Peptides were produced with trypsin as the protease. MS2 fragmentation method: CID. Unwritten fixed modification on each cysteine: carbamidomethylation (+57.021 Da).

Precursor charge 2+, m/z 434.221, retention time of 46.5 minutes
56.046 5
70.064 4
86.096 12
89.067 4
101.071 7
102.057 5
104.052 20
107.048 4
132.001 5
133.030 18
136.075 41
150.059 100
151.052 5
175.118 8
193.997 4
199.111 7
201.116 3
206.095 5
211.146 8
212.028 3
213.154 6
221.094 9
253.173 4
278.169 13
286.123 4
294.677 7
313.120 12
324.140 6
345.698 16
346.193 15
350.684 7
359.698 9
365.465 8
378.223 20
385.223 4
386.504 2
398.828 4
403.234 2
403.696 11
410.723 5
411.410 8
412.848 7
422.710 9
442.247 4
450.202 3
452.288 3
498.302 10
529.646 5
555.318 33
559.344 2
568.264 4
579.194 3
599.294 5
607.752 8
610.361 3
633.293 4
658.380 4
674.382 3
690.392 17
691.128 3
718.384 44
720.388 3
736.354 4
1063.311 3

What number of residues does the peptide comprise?
Residues: 7.

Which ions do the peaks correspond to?
m/z 86.096: L/I immonium
m/z 104.052: M immonium
m/z 136.075: Y immonium
m/z 150.059: y1
m/z 221.094: internal GY
m/z 278.169: b5++
m/z 313.120: y2
m/z 359.698: b6++
m/z 385.223: b3
m/z 498.302: b4
m/z 555.318: b5
m/z 690.392: a6
m/z 718.384: b6
m/z 736.354: y6-H2O

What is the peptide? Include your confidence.
LRDLGYM
Match confidence: 90%
Alternatives: none close

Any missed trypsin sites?
The enzyme failed to cut after R2, giving a count of 1.

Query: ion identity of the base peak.
The annotation at m/z 150.059 is y1, which stands for the last residue (M), charge 1+.

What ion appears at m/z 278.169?
The ion observed at m/z 278.169 is b5++. It represents the first 5 residues (LRDLG), charge 2+.